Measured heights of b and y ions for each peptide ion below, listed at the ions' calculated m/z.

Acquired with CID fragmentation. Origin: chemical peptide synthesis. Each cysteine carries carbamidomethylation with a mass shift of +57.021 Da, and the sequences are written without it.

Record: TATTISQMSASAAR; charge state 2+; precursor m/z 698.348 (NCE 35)
Masse 246.156, Int. 5 "y2"
Masse 317.193, Int. 8 "y3"
Masse 375.187, Int. 2 "b4"
Masse 404.225, Int. 25 "y4"
Masse 411.200, Int. 1 "y8²⁺"
Masse 454.716, Int. 2 "y9²⁺"
Masse 475.262, Int. 16 "y5"
Masse 488.271, Int. 13 "b5"
Masse 511.258, Int. 2 "y10²⁺"
Masse 562.294, Int. 37 "y6"
Masse 575.304, Int. 5 "b6"
Masse 612.306, Int. 31 "y12²⁺"
Masse 693.335, Int. 7 "y7"
Masse 821.393, Int. 19 "y8"
Masse 834.403, Int. 10 "b8"
Masse 908.425, Int. 100 "y9"
Masse 921.435, Int. 7 "b9"
Masse 992.472, Int. 8 "b10"
Masse 1021.510, Int. 12 "y10"
Masse 1079.504, Int. 8 "b11"
Masse 1122.557, Int. 5 "y11"
Masse 1150.541, Int. 6 "b12"
Masse 1221.578, Int. 7 "b13"
Masse 1223.605, Int. 3 "y12"

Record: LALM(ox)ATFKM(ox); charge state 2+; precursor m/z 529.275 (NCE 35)
Masse 166.053, Int. 13 "y1"
Masse 185.128, Int. 11 "b2"
Masse 294.148, Int. 16 "y2"
Masse 298.213, Int. 7 "b3"
Masse 380.672, Int. 4 "y6²⁺"
Masse 437.214, Int. 100 "y7²⁺"
Masse 441.217, Int. 17 "y3"
Masse 445.248, Int. 14 "b4"
Masse 446.752, Int. 5 "b8²⁺"
Masse 472.733, Int. 10 "y8²⁺"
Masse 516.285, Int. 11 "b5"
Masse 542.264, Int. 19 "y4"
Masse 613.301, Int. 31 "y5"
Masse 617.333, Int. 9 "b6"
Masse 760.337, Int. 30 "y6"
Masse 764.401, Int. 19 "b7"
Masse 873.421, Int. 22 "y7"
Masse 892.496, Int. 28 "b8"
Masse 944.458, Int. 5 "y8"

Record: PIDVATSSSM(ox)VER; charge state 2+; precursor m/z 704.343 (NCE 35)
Masse 211.144, Int. 4 "b2"
Masse 304.162, Int. 7 "y2"
Masse 326.171, Int. 46 "b3"
Masse 403.230, Int. 7 "y3"
Masse 425.239, Int. 31 "b4"
Masse 492.227, Int. 1 "y9²⁺"
Masse 496.277, Int. 33 "b5"
Masse 541.761, Int. 4 "y10²⁺"
Masse 550.265, Int. 12 "y4"
Masse 597.324, Int. 25 "b6"
Masse 599.274, Int. 9 "y11²⁺"
Masse 637.297, Int. 39 "y5"
Masse 655.816, Int. 3 "y12²⁺"
Masse 684.356, Int. 15 "b7"
Masse 724.329, Int. 40 "y6"
Masse 771.388, Int. 10 "b8"
Masse 811.361, Int. 66 "y7"
Masse 858.420, Int. 4 "b9"
Masse 912.409, Int. 100 "y8"
Masse 983.446, Int. 98 "y9"
Masse 1005.456, Int. 6 "b10"
Masse 1082.515, Int. 25 "y10"
Masse 1104.524, Int. 6 "b11"
Masse 1197.542, Int. 46 "y11"
Masse 1233.567, Int. 13 "b12"
Masse 1310.626, Int. 1 "y12"

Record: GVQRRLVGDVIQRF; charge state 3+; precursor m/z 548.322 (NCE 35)
Masse 299.183, Int. 8 "b5²⁺"
Masse 433.770, Int. 2 "b8²⁺"
Masse 441.257, Int. 2 "b4"
Masse 450.246, Int. 8 "y3"
Masse 491.283, Int. 100 "b9²⁺"
Masse 540.817, Int. 5 "b10²⁺"
Masse 563.330, Int. 12 "y4"
Masse 597.358, Int. 20 "b5"
Masse 601.854, Int. 5 "y10²⁺"
Masse 661.389, Int. 20 "b12²⁺"
Masse 662.398, Int. 62 "y5"
Masse 739.439, Int. 2 "b13²⁺"
Masse 777.425, Int. 2 "y6"
Masse 834.447, Int. 12 "y7"

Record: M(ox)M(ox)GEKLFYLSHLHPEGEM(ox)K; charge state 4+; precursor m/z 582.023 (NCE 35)
Masse 294.148, Int. 14 "y2"
Masse 295.078, Int. 11 "b2"
Masse 352.100, Int. 3 "b3"
Masse 353.657, Int. 57 "y6²⁺"
Masse 361.664, Int. 3 "b6²⁺"
Masse 394.185, Int. 8 "y10³⁺"
Masse 422.187, Int. 8 "y7²⁺"
Masse 431.880, Int. 8 "y11³⁺"
Masse 435.198, Int. 14 "b7²⁺"
Masse 478.729, Int. 14 "y8²⁺"
Masse 480.212, Int. 14 "y4"
Masse 481.142, Int. 11 "b4"
Masse 486.234, Int. 19 "y12³⁺"
Masse 516.730, Int. 14 "b8²⁺"
Masse 535.257, Int. 24 "y13³⁺"
Masse 540.595, Int. 22 "b13³⁺"
Masse 547.258, Int. 27 "y9²⁺"
Masse 572.952, Int. 54 "y14³⁺"
Masse 573.272, Int. 41 "b9²⁺"
Masse 590.774, Int. 35 "y10²⁺"
Masse 609.255, Int. 14 "y5"
Masse 615.960, Int. 16 "b15³⁺"
Masse 616.788, Int. 8 "b10²⁺"
Masse 647.316, Int. 76 "y11²⁺"
Masse 658.664, Int. 5 "y16³⁺"
Masse 677.672, Int. 100 "y17³⁺"
Masse 685.318, Int. 8 "b11²⁺"
Masse 706.308, Int. 43 "y6"
Masse 722.321, Int. 14 "b6"
Masse 726.993, Int. 19 "b18³⁺"
Masse 728.848, Int. 100 "y12²⁺"
Masse 741.860, Int. 22 "b12²⁺"
Masse 802.382, Int. 27 "y13²⁺"
Masse 810.389, Int. 59 "b13²⁺"
Masse 843.367, Int. 8 "y7"
Masse 869.390, Int. 11 "b7"
Masse 1032.453, Int. 3 "b8"

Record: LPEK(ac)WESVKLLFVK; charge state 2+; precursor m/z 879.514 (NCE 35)
Masse 340.187, Int. 3 "b3"
Masse 393.250, Int. 20 "y3"
Masse 423.794, Int. 2 "y7²⁺"
Masse 506.334, Int. 14 "y4"
Masse 510.292, Int. 21 "b4"
Masse 531.832, Int. 5 "y9²⁺"
Masse 570.308, Int. 5 "b9²⁺"
Masse 619.418, Int. 21 "y5"
Masse 624.871, Int. 6 "y10²⁺"
Masse 626.850, Int. 9 "b10²⁺"
Masse 683.392, Int. 7 "b11²⁺"
Masse 696.372, Int. 26 "b5"
Masse 709.924, Int. 29 "y11²⁺"
Masse 747.513, Int. 21 "y6"
Masse 756.927, Int. 13 "b12²⁺"
Masse 774.445, Int. 41 "y12²⁺"
Masse 806.461, Int. 14 "b13²⁺"
Masse 822.972, Int. 100 "y13²⁺"
Masse 825.414, Int. 55 "b6"
Masse 846.581, Int. 33 "y7"
Masse 912.446, Int. 8 "b7"
Masse 933.613, Int. 46 "y8"
Masse 1011.515, Int. 44 "b8"
Masse 1062.656, Int. 54 "y9"
Masse 1139.609, Int. 18 "b9"
Masse 1248.735, Int. 79 "y10"
Masse 1252.694, Int. 13 "b10"
Masse 1365.778, Int. 43 "b11"
Masse 1418.841, Int. 10 "y11"
Masse 1512.846, Int. 25 "b12"
Masse 1547.883, Int. 12 "y12"
Masse 1611.915, Int. 16 "b13"
Masse 1644.936, Int. 4 "y13"

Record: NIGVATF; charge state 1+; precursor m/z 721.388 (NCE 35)
Masse 228.134, Int. 11 "b2"
Masse 267.134, Int. 4 "y2"
Masse 285.156, Int. 21 "b3"
Masse 338.171, Int. 2 "y3"
Masse 384.224, Int. 35 "b4"
Masse 437.239, Int. 6 "y4"
Masse 455.261, Int. 42 "b5"
Masse 494.261, Int. 23 "y5"
Masse 556.309, Int. 100 "b6"
Masse 607.345, Int. 8 "y6"

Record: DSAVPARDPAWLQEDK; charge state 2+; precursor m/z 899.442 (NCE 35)
Masse 262.140, Int. 2 "y2"
Masse 274.103, Int. 2 "b3"
Masse 373.172, Int. 9 "b4"
Masse 391.182, Int. 3 "y3"
Masse 519.241, Int. 6 "y4"
Masse 583.783, Int. 1 "b11²⁺"
Masse 632.325, Int. 17 "y5"
Masse 640.325, Int. 4 "b12²⁺"
Masse 697.363, Int. 15 "b7"
Masse 704.354, Int. 6 "b13²⁺"
Masse 713.360, Int. 48 "y12²⁺"
Masse 762.894, Int. 8 "y13²⁺"
Masse 768.876, Int. 1 "b14²⁺"
Masse 798.412, Int. 5 "y14²⁺"
Masse 812.390, Int. 86 "b8"
Masse 818.404, Int. 11 "y6"
Masse 826.389, Int. 1 "b15²⁺"
Masse 841.928, Int. 100 "y15²⁺"
Masse 889.441, Int. 1 "y7"
Masse 980.480, Int. 13 "b10"
Masse 986.494, Int. 84 "y8"
Masse 1101.521, Int. 4 "y9"
Masse 1166.559, Int. 23 "b11"
Masse 1257.622, Int. 1 "y10"
Masse 1279.643, Int. 31 "b12"
Masse 1328.659, Int. 1 "y11"
Masse 1407.702, Int. 17 "b13"
Masse 1425.712, Int. 32 "y12"
Masse 1536.744, Int. 12 "b14"
Masse 1651.771, Int. 9 "b15"

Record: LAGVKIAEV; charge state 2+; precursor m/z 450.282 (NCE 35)
Masse 185.128, Int. 32 "b2"
Masse 242.150, Int. 3 "b3"
Masse 247.129, Int. 5 "y2"
Masse 318.166, Int. 3 "y3"
Masse 341.218, Int. 15 "b4"
Masse 391.742, Int. 24 "b8²⁺"
Masse 431.250, Int. 3 "y4"
Masse 469.313, Int. 3 "b5"
Masse 559.345, Int. 25 "y5"
Masse 582.397, Int. 5 "b6"
Masse 653.434, Int. 17 "b7"
Masse 658.413, Int. 3 "y6"
Masse 715.435, Int. 100 "y7"
Masse 782.477, Int. 56 "b8"
Masse 786.472, Int. 10 "y8"

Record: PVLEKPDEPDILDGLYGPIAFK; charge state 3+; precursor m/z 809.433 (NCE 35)
Masse 294.181, Int. 5 "y2"
Masse 310.213, Int. 2 "b3"
Masse 365.218, Int. 6 "y3"
Masse 439.255, Int. 10 "b4"
Masse 454.740, Int. 2 "b8²⁺"
Masse 454.766, Int. 1 "y8²⁺"
Masse 483.276, Int. 1 "y9²⁺"
Masse 503.266, Int. 2 "b9²⁺"
Masse 560.780, Int. 12 "b10²⁺"
Masse 567.350, Int. 11 "b5"
Masse 575.355, Int. 23 "y5"
Masse 597.332, Int. 4 "y11²⁺"
Masse 617.322, Int. 34 "b11²⁺"
Masse 632.377, Int. 100 "y6"
Masse 653.874, Int. 1 "y12²⁺"
Masse 673.864, Int. 29 "b12²⁺"
Masse 711.387, Int. 1 "y13²⁺"
Masse 731.377, Int. 64 "b13²⁺"
Masse 759.914, Int. 40 "y14²⁺"
Masse 779.430, Int. 6 "b7"
Masse 795.440, Int. 96 "y7"
Masse 816.430, Int. 11 "b15²⁺"
Masse 824.435, Int. 2 "y15²⁺"
Masse 881.949, Int. 2 "y16²⁺"
Masse 897.962, Int. 91 "b16²⁺"
Masse 908.472, Int. 36 "b8"
Masse 926.472, Int. 24 "b17²⁺"
Masse 930.475, Int. 9 "y17²⁺"
Masse 965.545, Int. 44 "y9"
Masse 974.999, Int. 1 "b18²⁺"
Masse 994.522, Int. 3 "y18²⁺"
Masse 1005.525, Int. 4 "b9"
Masse 1031.541, Int. 22 "b19²⁺"
Masse 1059.044, Int. 5 "y19²⁺"
Masse 1067.059, Int. 32 "b20²⁺"
Masse 1080.572, Int. 47 "y10"
Masse 1115.586, Int. 39 "y20²⁺"
Masse 1120.552, Int. 8 "b10"
Masse 1140.594, Int. 21 "b21²⁺"
Masse 1165.120, Int. 2 "y21²⁺"
Masse 1193.656, Int. 21 "y11"
Masse 1233.636, Int. 10 "b11"
Masse 1306.741, Int. 2 "y12"
Masse 1346.720, Int. 3 "b12"
Masse 1461.747, Int. 1 "b13"

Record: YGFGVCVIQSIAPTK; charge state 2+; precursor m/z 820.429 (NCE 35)
Masse 345.213, Int. 37 "y3"
Masse 368.160, Int. 3 "b3"
Masse 416.250, Int. 34 "y4"
Masse 425.182, Int. 4 "b4"
Masse 524.250, Int. 14 "b5"
Masse 529.334, Int. 6 "y5"
Masse 558.808, Int. 2 "y10²⁺"
Masse 616.366, Int. 25 "y6"
Masse 684.281, Int. 6 "b6"
Masse 710.387, Int. 17 "y13²⁺"
Masse 738.898, Int. 3 "y14²⁺"
Masse 744.425, Int. 27 "y7"
Masse 783.349, Int. 12 "b7"
Masse 857.509, Int. 39 "y8"
Masse 896.433, Int. 10 "b8"
Masse 956.578, Int. 20 "y9"
Masse 1024.492, Int. 13 "b9"
Masse 1111.524, Int. 3 "b10"
Masse 1116.608, Int. 100 "y10"
Masse 1215.677, Int. 10 "y11"
Masse 1224.608, Int. 14 "b11"
Masse 1272.698, Int. 22 "y12"
Masse 1295.645, Int. 31 "b12"
Masse 1493.746, Int. 2 "b14"